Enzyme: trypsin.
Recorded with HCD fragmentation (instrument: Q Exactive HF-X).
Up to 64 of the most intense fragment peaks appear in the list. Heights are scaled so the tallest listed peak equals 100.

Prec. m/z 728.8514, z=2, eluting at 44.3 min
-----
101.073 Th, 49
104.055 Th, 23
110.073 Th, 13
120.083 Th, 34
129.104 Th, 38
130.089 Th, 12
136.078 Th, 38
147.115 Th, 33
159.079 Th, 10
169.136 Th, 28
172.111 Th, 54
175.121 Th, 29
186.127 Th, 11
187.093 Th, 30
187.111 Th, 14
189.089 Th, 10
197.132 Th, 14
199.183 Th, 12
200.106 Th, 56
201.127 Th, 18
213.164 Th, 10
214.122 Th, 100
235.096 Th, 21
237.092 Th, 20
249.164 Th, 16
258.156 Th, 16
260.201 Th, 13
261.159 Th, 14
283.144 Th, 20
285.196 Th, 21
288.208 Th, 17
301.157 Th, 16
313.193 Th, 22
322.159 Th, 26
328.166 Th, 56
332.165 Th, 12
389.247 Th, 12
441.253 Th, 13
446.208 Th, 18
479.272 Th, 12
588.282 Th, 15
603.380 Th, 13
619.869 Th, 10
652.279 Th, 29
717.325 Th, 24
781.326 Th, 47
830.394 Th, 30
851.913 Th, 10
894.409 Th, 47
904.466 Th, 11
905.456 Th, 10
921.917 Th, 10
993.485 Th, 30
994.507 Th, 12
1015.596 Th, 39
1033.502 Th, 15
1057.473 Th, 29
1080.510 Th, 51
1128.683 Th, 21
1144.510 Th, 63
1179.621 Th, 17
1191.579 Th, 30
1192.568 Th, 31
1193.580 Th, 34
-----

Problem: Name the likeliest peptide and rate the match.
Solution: GGVVSYLETNDM[+15.9949]R (firm, 99%)

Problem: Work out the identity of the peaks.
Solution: 175.121 [y1]; 322.159 [y2]; 652.279 [y5]; 781.326 [y6]; 894.409 [y7]; 1057.473 [y8]; 1144.510 [y9]; 214.122 [b3]; 313.193 [b4]; 588.282 [y5-CH4SO]; 717.325 [y6-CH4SO]; 1080.510 [y9-CH4SO]; 186.127 [a3]; 285.196 [a4]; 104.055 [imm M]; 136.078 [imm Y]

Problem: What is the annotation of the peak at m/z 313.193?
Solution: Assignment for m/z 313.193: b4, i.e. the first 4 residues (GGVV), charge 1+.

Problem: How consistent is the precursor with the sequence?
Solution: The mass error is +15.0 ppm, as the calculated m/z is 728.8405.

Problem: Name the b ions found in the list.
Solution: b3 and b4.

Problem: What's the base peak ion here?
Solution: m/z 214.122 is due to b3, that is, the first 3 residues (GGV), charge 1+.